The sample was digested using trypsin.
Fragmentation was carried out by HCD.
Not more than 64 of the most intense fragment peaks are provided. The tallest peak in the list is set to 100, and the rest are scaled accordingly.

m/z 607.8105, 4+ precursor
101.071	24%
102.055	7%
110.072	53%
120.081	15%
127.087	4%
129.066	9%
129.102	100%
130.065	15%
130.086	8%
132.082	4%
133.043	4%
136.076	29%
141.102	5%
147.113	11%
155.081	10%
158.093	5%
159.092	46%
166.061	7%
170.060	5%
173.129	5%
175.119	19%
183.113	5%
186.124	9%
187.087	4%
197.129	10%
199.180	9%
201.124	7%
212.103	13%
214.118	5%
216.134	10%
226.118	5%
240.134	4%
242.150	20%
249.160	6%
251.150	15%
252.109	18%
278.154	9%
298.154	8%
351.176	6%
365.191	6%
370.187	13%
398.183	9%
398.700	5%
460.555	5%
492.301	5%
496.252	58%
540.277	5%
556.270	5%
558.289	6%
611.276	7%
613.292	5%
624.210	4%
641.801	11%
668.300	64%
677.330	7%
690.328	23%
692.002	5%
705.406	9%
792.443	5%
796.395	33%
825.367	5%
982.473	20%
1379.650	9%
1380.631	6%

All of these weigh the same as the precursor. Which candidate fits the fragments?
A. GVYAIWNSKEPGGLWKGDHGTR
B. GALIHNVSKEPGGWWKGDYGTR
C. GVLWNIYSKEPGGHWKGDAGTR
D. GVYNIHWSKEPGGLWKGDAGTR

GALIHNVSKEPGGWWKGDYGTR (B).

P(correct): 99%
Peak identities: 101.071 a2, 102.055 immonium E, 110.072 immonium H, 127.087 internal PG-28, 129.066 b2, 136.076 immonium Y, 155.081 internal PG, 158.093 y1-17, 159.092 immonium W, 175.119 y1, 186.124 internal KG, 212.103 internal PGG, 214.118 internal NV, 216.134 internal SK, 242.150 b3, 251.150 internal IH, 252.109 internal HN, 351.176 internal HNV, 365.191 internal IHN, 398.183 internal PGGW, 398.700 y7^2, 460.555 y12^3, 496.252 y4, 611.276 y5, 613.292 y10^2, 641.801 y11^2, 668.300 y6, 690.328 y12^2, 692.002 y18^3, 705.406 b7, 792.443 b8, 796.395 y7, 982.473 y8, 1379.650 y12